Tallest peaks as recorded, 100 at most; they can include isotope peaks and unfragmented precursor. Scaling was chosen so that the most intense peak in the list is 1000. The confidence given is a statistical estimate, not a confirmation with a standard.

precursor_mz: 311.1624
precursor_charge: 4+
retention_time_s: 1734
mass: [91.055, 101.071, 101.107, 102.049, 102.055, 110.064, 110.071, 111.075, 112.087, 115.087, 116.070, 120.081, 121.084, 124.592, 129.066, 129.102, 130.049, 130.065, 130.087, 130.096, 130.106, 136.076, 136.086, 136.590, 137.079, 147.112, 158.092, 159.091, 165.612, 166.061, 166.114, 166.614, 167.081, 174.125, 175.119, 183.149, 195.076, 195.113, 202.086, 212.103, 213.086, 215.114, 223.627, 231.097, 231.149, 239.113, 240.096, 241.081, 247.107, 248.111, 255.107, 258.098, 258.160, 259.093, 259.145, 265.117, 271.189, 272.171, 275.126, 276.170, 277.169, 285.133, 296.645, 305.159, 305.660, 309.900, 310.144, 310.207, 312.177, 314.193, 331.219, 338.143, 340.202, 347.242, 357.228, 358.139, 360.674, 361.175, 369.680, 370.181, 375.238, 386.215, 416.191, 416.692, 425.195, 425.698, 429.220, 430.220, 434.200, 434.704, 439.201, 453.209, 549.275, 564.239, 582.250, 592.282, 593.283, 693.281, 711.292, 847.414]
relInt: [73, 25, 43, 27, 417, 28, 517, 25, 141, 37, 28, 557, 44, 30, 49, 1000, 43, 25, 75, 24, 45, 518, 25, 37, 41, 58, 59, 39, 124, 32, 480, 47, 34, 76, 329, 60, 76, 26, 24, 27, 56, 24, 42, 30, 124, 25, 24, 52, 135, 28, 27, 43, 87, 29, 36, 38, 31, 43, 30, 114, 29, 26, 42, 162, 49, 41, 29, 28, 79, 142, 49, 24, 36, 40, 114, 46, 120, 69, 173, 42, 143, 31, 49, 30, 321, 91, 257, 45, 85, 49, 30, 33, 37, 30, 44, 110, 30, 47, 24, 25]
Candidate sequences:
* KFVEEYDRR (confidence 99%)
Modified residues: none
Molecular formula: C55H84N16O17
Calculated mass: 1240.6200 Da
Precursor mass error: +0.4 ppm
Explained intensity: 57%
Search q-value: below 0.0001
Precursor neutral mass: 1240.620 Da
Order not shown by the fragments: K1-F2
Interpreted peaks:
175.119,y1
331.219,y2
166.114,y2²⁺
223.627,y3²⁺
305.159,y4²⁺
369.680,y5²⁺
434.200,y6²⁺
276.170,b2
375.238,b3
158.092,y1-NH3
314.193,y2-NH3
429.220,y3-NH3
215.114,y3-NH3²⁺
592.282,y4-NH3
296.645,y4-NH3²⁺
360.674,y5-H2O²⁺
425.195,y6-H2O²⁺
258.160,b2-H2O
259.145,b2-NH3
357.228,b3-H2O
101.107,a1
347.242,a3
231.097,int. EE-CO
241.081,int. EE-H2O
259.093,int. EE
564.239,int. EYDR
102.055,immonium E
112.087,immonium R-NH3
120.081,immonium F
136.076,immonium Y
121.084,immonium F isotope
137.079,immonium Y isotope
166.614,y2²⁺ isotope
305.660,y4²⁺ isotope
361.175,y5-H2O²⁺ isotope
370.181,y5²⁺ isotope
425.698,y6-H2O²⁺ isotope
430.220,y3-NH3 isotope
434.704,y6²⁺ isotope
593.283,y4-NH3 isotope

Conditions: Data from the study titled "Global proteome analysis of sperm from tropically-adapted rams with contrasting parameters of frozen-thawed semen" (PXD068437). Derived from Ovis aries. Conditions of this sample: strain: hair sheep. The proteins were cleaved with trypsin. The instrument was Q Exactive Plus.